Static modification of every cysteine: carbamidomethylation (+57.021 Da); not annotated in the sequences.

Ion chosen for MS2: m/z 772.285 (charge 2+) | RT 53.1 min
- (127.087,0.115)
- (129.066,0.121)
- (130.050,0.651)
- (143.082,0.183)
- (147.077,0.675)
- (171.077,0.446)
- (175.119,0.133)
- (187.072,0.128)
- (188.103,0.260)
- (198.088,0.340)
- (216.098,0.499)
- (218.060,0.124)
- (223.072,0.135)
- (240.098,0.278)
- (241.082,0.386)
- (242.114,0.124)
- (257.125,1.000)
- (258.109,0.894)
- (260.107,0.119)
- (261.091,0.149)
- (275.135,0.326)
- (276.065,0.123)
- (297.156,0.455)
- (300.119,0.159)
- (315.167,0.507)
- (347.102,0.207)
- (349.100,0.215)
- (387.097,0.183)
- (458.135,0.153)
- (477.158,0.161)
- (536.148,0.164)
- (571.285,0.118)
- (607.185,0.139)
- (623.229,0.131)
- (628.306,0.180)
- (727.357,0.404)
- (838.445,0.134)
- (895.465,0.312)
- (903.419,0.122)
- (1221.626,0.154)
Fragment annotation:
147.077  y1
275.135  y2
623.229  y5
216.098  b2
315.167  b3
129.066  y1-H2O
130.050  y1-NH3
257.125  y2-H2O
258.109  y2-NH3
198.088  b2-H2O
297.156  b3-H2O
188.103  a2
187.072  internal-DA
218.060  internal-CG
260.107  internal-MQ
261.091  internal-ME
276.065  internal-CD
347.102  internal-CDA
349.100  internal-CGM
477.158  internal-CGMQ
536.148  internal-MECD
Peptide call: NTVMECDACGMQQ
How sure: 90%
Mods: only the fixed ones; Chemical formula: C57H94N18O24S4; Calculated monoisotopic mass: 1542.5571 Da; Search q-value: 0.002; Precursor neutral mass: 1542.555 Da

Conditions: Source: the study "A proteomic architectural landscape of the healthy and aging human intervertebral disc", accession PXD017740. Taxonomy: Homo sapiens. Spatial proteomics of human lumbar intervertebral discs from a young and an aged cadaver, sampling 11 locations (outer and inner annulus fibrosus, nucleus pulposus and transition zone) across three disc levels to build a reference proteome and describe age-related changes. The digesting enzyme was trypsin. Fragment spectra were generated by HCD and measured on Orbitrap Fusion Lumos.